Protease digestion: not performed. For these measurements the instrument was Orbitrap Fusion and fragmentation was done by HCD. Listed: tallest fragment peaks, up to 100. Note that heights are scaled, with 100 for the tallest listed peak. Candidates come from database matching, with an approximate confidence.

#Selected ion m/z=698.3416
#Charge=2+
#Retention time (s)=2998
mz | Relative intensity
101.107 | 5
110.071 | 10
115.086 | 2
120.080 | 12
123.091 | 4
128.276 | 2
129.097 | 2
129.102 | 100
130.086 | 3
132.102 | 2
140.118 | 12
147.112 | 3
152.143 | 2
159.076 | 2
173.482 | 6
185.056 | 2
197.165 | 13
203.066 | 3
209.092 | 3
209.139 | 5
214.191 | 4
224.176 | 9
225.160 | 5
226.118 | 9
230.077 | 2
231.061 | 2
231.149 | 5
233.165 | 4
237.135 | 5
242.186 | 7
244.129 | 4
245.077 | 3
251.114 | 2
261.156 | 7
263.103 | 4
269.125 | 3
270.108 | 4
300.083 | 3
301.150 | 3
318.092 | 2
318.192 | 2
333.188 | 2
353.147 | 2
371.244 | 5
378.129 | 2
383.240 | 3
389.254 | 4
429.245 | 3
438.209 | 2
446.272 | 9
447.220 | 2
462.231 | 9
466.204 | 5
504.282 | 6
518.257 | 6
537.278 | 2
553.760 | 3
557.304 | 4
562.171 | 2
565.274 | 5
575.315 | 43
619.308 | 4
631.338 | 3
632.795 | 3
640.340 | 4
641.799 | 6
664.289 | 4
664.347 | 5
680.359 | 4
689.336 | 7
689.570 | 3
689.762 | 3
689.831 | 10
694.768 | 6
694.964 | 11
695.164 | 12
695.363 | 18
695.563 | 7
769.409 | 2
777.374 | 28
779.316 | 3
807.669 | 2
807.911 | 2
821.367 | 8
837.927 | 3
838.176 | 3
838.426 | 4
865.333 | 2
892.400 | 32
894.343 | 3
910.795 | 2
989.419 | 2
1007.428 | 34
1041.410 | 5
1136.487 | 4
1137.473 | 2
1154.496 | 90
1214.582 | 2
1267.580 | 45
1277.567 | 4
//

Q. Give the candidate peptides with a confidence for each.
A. KLFDDSDERGTL, very high

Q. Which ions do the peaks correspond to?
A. 132.102 is y1 | 446.272 is y4 | 575.315 is y5 | 777.374 is y7 | 892.400 is y8 | 1007.428 is y9 | 1154.496 is y10 | 1267.580 is y11 | 242.186 is b2 | 389.254 is b3 | 504.282 is b4 | 619.308 is b5 | 821.367 is b7 | 553.760 is b9²⁺ | 632.795 is b11²⁺ | 429.245 is y4-NH3 | 557.304 is y5-H2O | 989.419 is y9-H2O | 1136.487 is y10-H2O | 1137.473 is y10-NH3 | 224.176 is b2-H2O | 225.160 is b2-NH3 | 371.244 is b3-H2O | 101.107 is a1 | 214.191 is a2 | 689.336 is prec-H2O²⁺ | 689.831 is prec-NH3²⁺ | 159.076 is int(GT) | 185.056 is int(DS-H2O) | 203.066 is int(DS) | 231.061 is int(DD) | 245.077 is int(DE) | 263.103 is int(FD) | 300.083 is int(DDS-H2O) | 318.092 is int(DDS) | 378.129 is int(FDD) | 120.080 is imm. F

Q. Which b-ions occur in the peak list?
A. b2, b3, b4, b5, b7, b9 and b11.

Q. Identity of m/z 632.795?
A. The annotation at m/z 632.795 is b11²⁺, which stands for the first 11 residues (KLFDDSDERGT), charge 2+.

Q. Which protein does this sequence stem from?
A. 17S U2 SnRNP complex component HTATSF1 (HTATSF1, O43719), residues 716 to 727.

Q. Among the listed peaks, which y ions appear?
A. y1, y4, y5, y7, y8, y9, y10 and y11.